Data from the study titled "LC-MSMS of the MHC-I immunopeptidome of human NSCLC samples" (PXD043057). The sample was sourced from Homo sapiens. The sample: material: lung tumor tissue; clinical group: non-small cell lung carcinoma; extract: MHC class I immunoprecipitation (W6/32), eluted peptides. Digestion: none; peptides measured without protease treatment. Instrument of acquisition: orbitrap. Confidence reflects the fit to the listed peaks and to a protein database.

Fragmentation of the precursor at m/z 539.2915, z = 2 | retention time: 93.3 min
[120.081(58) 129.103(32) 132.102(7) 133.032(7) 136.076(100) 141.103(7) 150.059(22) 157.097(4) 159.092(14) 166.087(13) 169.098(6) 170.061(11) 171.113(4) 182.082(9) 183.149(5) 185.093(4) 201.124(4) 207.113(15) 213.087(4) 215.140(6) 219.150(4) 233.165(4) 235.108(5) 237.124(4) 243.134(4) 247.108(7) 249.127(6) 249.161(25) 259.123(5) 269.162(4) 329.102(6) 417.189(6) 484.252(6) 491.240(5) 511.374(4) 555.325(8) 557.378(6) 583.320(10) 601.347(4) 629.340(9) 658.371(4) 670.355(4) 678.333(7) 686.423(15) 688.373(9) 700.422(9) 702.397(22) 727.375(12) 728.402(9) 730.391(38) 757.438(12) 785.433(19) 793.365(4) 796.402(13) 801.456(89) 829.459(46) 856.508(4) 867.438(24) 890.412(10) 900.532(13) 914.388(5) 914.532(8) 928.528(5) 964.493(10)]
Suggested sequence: TPERVFVVM, high, 99%
Modifications: none
Formula: C49H80N12O13S
Calculated monoisotopic mass: 1076.5689 Da
Observed mass: 1076.568 Da
Stretches of unproven order: T1-R4
Peaks accounted for: 150.059 (y_1); 249.127 (y_2); 484.252 (b_4); 583.320 (b_5); 730.391 (b_6); 829.459 (b_7); 928.528 (b_8); 171.113 (a_2); 555.325 (a_5); 702.397 (a_6); 900.532 (a_8); 629.340 (int(PERVF)); 120.081 (F immonium)